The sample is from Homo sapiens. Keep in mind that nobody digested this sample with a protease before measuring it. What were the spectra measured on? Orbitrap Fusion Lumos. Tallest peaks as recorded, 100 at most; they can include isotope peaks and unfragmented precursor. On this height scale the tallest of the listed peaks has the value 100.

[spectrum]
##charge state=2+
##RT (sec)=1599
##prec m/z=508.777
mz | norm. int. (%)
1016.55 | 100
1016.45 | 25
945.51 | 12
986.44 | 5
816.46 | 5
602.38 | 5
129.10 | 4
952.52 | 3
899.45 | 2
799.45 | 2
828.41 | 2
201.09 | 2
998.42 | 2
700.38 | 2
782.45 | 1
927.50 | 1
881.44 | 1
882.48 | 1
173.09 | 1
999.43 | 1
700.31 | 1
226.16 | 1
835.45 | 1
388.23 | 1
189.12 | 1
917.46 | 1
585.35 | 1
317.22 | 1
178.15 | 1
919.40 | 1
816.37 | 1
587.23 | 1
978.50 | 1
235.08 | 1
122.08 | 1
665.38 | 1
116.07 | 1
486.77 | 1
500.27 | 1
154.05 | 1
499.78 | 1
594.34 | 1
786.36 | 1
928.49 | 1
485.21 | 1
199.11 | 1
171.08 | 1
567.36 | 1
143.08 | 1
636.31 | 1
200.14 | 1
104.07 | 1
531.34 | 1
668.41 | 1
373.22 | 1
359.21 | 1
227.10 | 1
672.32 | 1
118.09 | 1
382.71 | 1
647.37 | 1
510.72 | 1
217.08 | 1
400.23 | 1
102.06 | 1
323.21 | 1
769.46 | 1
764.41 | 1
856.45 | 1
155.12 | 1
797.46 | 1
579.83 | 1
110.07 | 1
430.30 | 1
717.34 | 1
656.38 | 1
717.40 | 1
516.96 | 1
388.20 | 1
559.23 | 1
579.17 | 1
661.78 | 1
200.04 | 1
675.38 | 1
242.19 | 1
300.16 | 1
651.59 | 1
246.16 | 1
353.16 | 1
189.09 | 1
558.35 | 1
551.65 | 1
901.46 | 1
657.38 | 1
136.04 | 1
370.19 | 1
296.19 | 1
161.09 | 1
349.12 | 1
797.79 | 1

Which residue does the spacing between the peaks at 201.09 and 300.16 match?
A difference of 99.07 is observed; it matches valine (V), residue mass 99.07.

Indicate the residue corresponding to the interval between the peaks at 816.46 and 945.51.
The separation is 129.05, consistent with glutamate (E) at residue mass 129.04.

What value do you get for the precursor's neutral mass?
In daltons, 1015.539, from (m/z − 1.00728) × 2.

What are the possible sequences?
  AEVDTVRRA - 99%

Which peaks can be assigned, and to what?
E immonium = 102.06, a2 = 173.09, b2 = 201.09, y2 = 246.16, b3 = 300.16, y6^2 = 359.21, y7-17^2 = 400.23, precursor-18^2 = 499.78, precursor-17^2 = 500.27, y5-17 = 585.35, y5 = 602.38, y6-17 = 700.38, y6 = 717.40, y7-17 = 799.45, y7 = 816.46, b8 = 927.50, y8-17 = 928.49, y8 = 945.51, precursor = 1016.55

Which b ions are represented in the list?
b2, b3 and b8.

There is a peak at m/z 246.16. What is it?
The annotation at m/z 246.16 is y2, which stands for the last 2 residues (RA), charge 1+.